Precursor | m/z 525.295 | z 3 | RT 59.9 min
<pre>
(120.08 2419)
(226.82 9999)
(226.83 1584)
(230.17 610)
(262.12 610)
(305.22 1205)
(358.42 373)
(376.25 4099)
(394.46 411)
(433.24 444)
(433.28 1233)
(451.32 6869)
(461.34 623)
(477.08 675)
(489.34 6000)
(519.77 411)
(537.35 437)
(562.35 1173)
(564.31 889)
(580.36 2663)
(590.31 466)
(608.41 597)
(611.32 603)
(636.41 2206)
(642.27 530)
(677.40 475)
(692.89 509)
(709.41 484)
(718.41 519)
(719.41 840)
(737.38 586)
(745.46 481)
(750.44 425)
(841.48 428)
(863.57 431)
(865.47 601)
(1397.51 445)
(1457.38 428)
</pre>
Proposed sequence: (tmtpro)-AIFNDEEK(tmtpro) (99%)
Modifications: a TMTpro tag on the N-terminus and a TMTpro tag on K8
Molecular formula: C58[13C]14H114N12[15N]4O22
Intensity explained: 56%
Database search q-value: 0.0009
Order not fixed by the main ion series: none
Assignments: F immonium 120.08 | int FN 262.12 | tag ion 305.22 | b1 376.25 | y1 451.32 | a2 461.34 | b2 489.34 | y2-H2O 562.35 | y2 580.36 | a3 608.41 | b3 636.41 | y3 709.41 | b4 750.44 | b5 865.47

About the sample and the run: The protease here was trypsin. The measurements were made on Orbitrap Fusion Lumos.